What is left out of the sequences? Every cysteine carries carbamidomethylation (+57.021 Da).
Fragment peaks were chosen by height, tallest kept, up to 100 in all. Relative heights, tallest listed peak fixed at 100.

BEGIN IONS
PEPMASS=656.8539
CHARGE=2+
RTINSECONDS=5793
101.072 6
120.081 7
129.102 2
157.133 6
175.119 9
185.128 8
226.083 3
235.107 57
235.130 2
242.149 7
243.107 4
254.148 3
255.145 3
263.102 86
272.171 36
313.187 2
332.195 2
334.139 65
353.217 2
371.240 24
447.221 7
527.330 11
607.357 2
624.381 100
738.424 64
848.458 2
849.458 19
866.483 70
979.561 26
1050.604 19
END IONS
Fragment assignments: y1 at 175.119 | y2 at 272.171 | y3 at 371.240 | y5 at 527.330 | y6 at 624.381 | y7 at 738.424 | y8 at 866.483 | y9 at 979.561 | y10 at 1050.604 | b2 at 263.102 | b3 at 334.139 | b4 at 447.221 | y2-NH3 at 255.145 | y6-NH3 at 607.357 | y8-NH3 at 849.458 | a2 at 235.107 | AL-CO internal at 157.133 | AL internal at 185.128 | LQ internal at 242.149 | QN internal at 243.107 | PGV internal at 254.148 | ALQ internal at 313.187 | FAL internal at 332.195 | PGVV internal at 353.217 | Imm-Q at 101.072 | Imm-F at 120.081
Match: DFALQNPGVVPR [confident]
Modifications: none | Calculated mass: 1311.6935 Da | Explained intensity: 99% | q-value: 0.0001 | Measured neutral mass: 1311.693 Da

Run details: Protein digestion was performed with trypsin. What were the spectra measured on? Q Exactive Plus.